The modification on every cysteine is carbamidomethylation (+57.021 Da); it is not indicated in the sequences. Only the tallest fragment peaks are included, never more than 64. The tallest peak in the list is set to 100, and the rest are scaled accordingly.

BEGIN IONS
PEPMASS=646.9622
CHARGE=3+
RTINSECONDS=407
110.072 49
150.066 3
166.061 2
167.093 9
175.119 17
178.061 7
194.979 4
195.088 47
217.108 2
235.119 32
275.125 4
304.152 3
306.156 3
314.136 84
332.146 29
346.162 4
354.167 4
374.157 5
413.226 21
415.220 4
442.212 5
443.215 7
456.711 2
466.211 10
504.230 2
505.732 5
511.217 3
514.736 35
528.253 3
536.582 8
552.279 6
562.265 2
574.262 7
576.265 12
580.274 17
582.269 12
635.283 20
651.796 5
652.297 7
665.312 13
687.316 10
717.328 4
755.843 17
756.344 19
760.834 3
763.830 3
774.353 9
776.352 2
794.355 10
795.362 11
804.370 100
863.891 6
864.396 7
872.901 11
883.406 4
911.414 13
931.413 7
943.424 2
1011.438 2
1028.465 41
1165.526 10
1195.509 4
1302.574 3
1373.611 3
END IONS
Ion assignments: 175.119 (y1), 413.226 (y3), 528.253 (y4), 665.312 (y5), 794.355 (y6), 931.413 (y7), 466.211 (y7++), 1028.465 (y8), 514.736 (y8++), 1165.526 (y9), 1302.574 (y10), 651.796 (y10++), 1373.611 (y11), 687.316 (y11++), 755.843 (y12++), 804.370 (y13++), 536.582 (y13+++), 872.901 (y14++), 582.269 (y14+++), 195.088 (b2), 332.146 (b3), 774.353 (b7), 911.414 (b8), 763.830 (b13++), 1011.438 (y8-NH3), 505.732 (y8-H2O++), 574.262 (y9-H2O++), 795.362 (y13-H2O++), 863.891 (y14-H2O++), 314.136 (b3-H2O), 756.344 (b7-H2O), 167.093 (a2), 304.152 (a3), 235.119 (internal-HP), 275.125 (internal-HH), 306.156 (internal-PHA), 346.162 (internal-HAH), 443.215 (internal-HPHA), 580.274 (internal-PHAHH), 110.072 (immonium H), 652.297 (y10++ isotope), 864.396 (y14-H2O++ isotope)
Candidate: GHHPHAHHPHEHDTHR
Estimated probability: 0.99
Mods: none; Molecular formula: C82H111N35O22; Calculated monoisotopic mass: 1937.8643 Da; Precursor mass error: +0.2 ppm; Share of listed intensity explained: 88%; Bonds covered: 13 of 15; Protein: Histidine-rich glycoprotein (HRG, P04196); Organism: Homo sapiens; Neutral mass: 1937.865 Da; Stretches of unproven order: G1-H2, T14-H15

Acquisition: Species: Homo sapiens. Fragmentation mode: HCD.